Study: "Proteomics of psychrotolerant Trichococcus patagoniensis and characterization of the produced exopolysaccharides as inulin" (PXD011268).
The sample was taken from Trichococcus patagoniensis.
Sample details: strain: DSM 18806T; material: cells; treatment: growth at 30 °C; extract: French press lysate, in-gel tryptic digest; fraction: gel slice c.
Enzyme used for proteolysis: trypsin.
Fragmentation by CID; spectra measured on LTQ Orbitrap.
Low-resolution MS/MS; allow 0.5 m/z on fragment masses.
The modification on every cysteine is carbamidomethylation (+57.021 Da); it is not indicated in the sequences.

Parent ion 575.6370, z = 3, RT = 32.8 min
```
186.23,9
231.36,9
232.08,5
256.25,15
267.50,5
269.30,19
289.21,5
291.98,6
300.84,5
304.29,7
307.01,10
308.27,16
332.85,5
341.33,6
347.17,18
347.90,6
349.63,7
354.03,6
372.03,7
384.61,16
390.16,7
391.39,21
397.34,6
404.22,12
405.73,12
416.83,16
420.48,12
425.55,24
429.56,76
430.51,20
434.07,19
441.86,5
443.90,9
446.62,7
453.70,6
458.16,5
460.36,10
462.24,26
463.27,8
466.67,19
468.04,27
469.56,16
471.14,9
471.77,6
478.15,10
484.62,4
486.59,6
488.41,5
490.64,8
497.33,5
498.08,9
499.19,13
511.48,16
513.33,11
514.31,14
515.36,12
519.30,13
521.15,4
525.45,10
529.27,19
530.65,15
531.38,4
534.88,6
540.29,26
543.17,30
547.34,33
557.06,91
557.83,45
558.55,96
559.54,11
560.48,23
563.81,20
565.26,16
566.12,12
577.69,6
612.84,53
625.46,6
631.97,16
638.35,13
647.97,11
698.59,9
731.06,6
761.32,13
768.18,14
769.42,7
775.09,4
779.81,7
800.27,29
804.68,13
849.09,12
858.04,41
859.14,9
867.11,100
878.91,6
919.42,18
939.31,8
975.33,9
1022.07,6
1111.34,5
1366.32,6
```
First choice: ADDQKPIVPEGLWEK
Assignment confidence: 0.99
Chemical formula: C78H121N19O25; Mass error: +6.4 ppm; Source protein: Acetyl-coenzyme A carboxylase carboxyl transferase subunit beta (accD, A0A2T5IKG7); Location: 20-34; Protein's organism: Trichococcus patagoniensis; Neutral mass: 1723.889 Da; Residues whose order the peaks leave open: A1-I7, G11-L12, W13-K15
Assigned peaks:
| m/z | ion |
|---|---|
| 384.61 | b7++ |
| 429.56 | y7++ |
| 434.07 | b8++ |
| 462.24 | y3+ |
| 463.27 | y3+ isotope |
| 547.34 | b10++ |
| 631.97 | y5+ or b12++ |
| 761.32 | y6+ |
| 768.18 | b7+ |
| 858.04 | y7+ |
| 859.14 | y7+ isotope |
| 867.11 | b8+ |